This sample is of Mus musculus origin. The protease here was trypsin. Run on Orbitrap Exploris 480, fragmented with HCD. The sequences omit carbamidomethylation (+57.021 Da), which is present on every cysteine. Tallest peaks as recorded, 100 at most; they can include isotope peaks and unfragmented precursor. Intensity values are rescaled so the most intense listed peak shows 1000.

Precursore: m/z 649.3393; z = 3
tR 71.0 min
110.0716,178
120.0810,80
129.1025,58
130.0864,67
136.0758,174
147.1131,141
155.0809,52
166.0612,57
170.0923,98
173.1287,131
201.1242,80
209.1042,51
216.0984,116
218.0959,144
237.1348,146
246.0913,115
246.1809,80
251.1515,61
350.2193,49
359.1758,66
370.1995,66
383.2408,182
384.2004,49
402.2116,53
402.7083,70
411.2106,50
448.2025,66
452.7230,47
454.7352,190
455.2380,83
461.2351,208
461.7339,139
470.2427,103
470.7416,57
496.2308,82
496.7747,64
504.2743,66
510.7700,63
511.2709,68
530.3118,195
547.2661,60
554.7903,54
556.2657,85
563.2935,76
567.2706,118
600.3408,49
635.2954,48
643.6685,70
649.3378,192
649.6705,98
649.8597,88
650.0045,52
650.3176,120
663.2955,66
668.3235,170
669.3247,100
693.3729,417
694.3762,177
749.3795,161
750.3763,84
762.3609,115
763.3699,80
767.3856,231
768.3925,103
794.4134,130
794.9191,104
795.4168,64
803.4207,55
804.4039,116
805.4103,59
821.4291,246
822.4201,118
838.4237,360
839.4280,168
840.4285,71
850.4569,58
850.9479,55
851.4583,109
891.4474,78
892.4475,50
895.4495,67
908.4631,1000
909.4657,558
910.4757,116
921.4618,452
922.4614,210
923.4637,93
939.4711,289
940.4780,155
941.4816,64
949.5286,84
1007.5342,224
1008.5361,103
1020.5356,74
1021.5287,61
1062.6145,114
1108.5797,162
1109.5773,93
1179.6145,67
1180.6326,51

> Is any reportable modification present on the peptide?
No, none.

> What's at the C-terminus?
K, lysine.

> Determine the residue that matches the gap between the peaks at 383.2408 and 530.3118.
gap=147.0710; residue=phenylalanine (F); residue mass=147.0684

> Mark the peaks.
y(7) = 908.4631, y(7) isotope = 909.4657, b(9)-H2O = 921.4618, y(5) = 693.3729, b(8) = 838.4237, b(9) = 939.4711, y(6) = 821.4291, b(7) = 767.3856, y(8) = 1007.5342, b(9)-H2O isotope = 922.4614, b(9)-H2O^2+ = 461.2351, y(4) = 530.3118, parent^3+ = 649.3378, y(7)^2+ = 454.7352, y(3) = 383.2408, Imm-H = 110.0716, y(5) isotope = 694.3762, Imm-Y = 136.0758, b(6) = 668.3235, b(8) isotope = 839.4280, y(9) = 1108.5797, b(7)-H2O = 749.3795, b(9) isotope = 940.4780, internal-HV = 237.1348, a(2) = 218.0959, y(1) = 147.1131, b(9)-H2O^2+ isotope = 461.7339, internal-TV-CO = 173.1287, y(14)^2+ = 794.4134, b(5) = 567.2706, y(6)-NH3 = 804.4039, y(7) 2nd isotope = 910.4757, internal-SQ = 216.0984, b(2) = 246.0913, y(14)^2+ isotope = 794.9191, y(8) isotope = 1008.5361, b(9)^2+ = 470.2427, b(7) isotope = 768.3925, b(6) isotope = 669.3247, parent^3+ isotope = 649.6705, b(9)-H2O 2nd isotope = 923.4637, y(9) isotope = 1109.5773, b(7)-H2O isotope = 750.3763, y(7)^2+ isotope = 455.2380, b(4) = 496.2308, internal-TV = 201.1242, y(2) = 246.1809, Imm-F = 120.0810, y(7)-NH3 = 891.4474, b(11)^2+ = 563.2935, b(10)-H2O = 1020.5356, b(8) 2nd isotope = 840.4285, parent-NH3^3+ = 643.6685, y(6)-NH3^2+ = 402.7083, b(10)-H2O^2+ isotope = 511.2709, y(1)-NH3 = 130.0864, y(10) = 1179.6145, b(3) = 359.1758, y(8)^2+ = 504.2743, b(9) 2nd isotope = 941.4816, y(14)^2+ 2nd isotope = 795.4168, b(10)-H2O^2+ = 510.7700, internal-LH = 251.1515, internal-YFHV = 547.2661, y(6)-NH3 isotope = 805.4103, y(1)-H2O = 129.1025, b(9)^2+ isotope = 470.7416, y(15)^2+ = 850.9479, y(9)^2+ = 554.7903, parent^3+ 2nd isotope = 650.0045, internal-HA = 209.1042, y(7)-NH3 isotope = 892.4475, b(7)^2+ = 384.2004

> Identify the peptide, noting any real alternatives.
1) NMLHATVATVSQYFHVK (99%)

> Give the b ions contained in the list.
b2, b3, b4, b5, b6, b7, b8, b9 and b11.

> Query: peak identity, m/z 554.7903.
The peak at m/z 554.7903 is the ion y(9)^2+, which here means the last 9 residues (TVSQYFHVK), charge 2+.